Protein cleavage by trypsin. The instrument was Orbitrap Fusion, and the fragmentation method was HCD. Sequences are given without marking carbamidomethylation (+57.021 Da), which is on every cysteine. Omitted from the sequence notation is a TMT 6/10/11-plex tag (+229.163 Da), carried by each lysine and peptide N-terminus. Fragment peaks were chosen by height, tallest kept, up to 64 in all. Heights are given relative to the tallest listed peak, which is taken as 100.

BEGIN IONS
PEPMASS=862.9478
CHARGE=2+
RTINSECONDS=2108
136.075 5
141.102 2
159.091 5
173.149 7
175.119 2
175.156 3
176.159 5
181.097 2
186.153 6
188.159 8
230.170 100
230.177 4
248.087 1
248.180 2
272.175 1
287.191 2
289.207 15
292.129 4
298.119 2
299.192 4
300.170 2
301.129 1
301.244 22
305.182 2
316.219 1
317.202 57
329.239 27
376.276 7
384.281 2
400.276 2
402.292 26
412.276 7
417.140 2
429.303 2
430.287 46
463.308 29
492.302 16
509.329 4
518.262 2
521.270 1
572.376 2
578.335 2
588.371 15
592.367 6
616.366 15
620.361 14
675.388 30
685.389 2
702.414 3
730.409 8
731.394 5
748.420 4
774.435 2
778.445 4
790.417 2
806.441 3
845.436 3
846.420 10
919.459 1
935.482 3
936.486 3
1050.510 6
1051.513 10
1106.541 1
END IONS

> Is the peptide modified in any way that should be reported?
Modifications to report: none.

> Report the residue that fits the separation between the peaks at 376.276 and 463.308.
The observed gap, 87.032, agrees with the residue mass of serine (S), 87.032.

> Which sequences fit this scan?
1. VYQWEDPDSK (99%)

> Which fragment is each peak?
376.276 is y_1, 463.308 is y_2, 578.335 is y_3, 675.388 is y_4, 790.417 is y_5, 919.459 is y_6, 329.239 is b_1, 492.302 is b_2, 620.361 is b_3, 806.441 is b_4, 935.482 is b_5, 1050.510 is b_6, 301.244 is a_1, 592.367 is a_3, 778.445 is a_4, 136.075 is immonium Y, 159.091 is immonium W, 230.170 is tag ion